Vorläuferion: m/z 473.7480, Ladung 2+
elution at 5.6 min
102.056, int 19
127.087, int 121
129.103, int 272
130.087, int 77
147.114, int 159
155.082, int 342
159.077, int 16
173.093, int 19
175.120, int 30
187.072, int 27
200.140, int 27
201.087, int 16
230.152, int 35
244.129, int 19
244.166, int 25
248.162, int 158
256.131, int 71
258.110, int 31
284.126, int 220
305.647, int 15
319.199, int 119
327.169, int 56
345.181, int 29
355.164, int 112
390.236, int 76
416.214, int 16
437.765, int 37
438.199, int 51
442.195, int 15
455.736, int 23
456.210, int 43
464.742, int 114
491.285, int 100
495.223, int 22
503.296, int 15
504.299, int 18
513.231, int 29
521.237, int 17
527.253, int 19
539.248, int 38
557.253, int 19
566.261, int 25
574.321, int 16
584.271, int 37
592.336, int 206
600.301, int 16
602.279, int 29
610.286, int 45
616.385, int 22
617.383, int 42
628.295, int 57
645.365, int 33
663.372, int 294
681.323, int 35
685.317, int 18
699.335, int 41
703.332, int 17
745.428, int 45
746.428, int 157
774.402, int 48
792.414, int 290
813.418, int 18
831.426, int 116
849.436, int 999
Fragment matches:
102.056  immonium E
127.087  a(2)
129.103  y(1)-H2O
130.087  y(1)-NH3
147.114  y(1)
155.082  b(2)
159.077  int GE-CO
173.093  int AT
187.072  int GE
201.087  int EA
230.152  y(2)-H2O
244.129  int TAA
248.162  y(2)
256.131  a(3)
258.110  int GEA
284.126  b(3)
319.199  y(3)
327.169  a(4)
345.181  int ATTA
355.164  b(4)
390.236  y(4)
416.214  y(9)-H2O++
438.199  b(5)-H2O
456.210  b(5)
464.742  precursor-H2O++
491.285  y(5)
539.248  b(6)-H2O
574.321  y(6)-H2O
592.336  y(6)
600.301  a(7)
610.286  b(7)-H2O
628.295  b(7)
645.365  y(7)-H2O
663.372  y(7)
681.323  b(8)-H2O
699.335  b(8)
774.402  y(8)-H2O
792.414  y(8)
831.426  y(9)-H2O
849.436  y(9)
Sequence: PGEATTAATK 0.99
Mods: none
Precursor error: +5.0 ppm
Explained intensity: 86%
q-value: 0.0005
Protein match: Extracellular ligand-binding receptor (DEACI_0435, A0A8S0XAH4)
Taxon: Acididesulfobacillus acetoxydans
Measured neutral mass: 945.481 Da
Specificity: one end was not made by the enzyme
Order not fixed by the main ion series: none

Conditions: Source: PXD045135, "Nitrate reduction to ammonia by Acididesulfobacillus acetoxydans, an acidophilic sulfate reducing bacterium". The sample was prepared from Acididesulfobacillus acetoxydans. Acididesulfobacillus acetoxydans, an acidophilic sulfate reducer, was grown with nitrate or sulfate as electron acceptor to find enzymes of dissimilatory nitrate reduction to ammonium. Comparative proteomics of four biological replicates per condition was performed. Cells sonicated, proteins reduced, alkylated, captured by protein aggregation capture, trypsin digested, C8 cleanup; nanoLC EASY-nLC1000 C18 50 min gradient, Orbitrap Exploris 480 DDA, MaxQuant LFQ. Experimental condition: strain: DSM 29876; material: cells; medium: anoxic basal medium with glycerol and yeast extract; time: mid-exponential phase; treatment: nitrate as electron acceptor (20 mM nitrate). The proteins were cleaved with trypsin. Spectra from Orbitrap Exploris 480, fragmentation method HCD.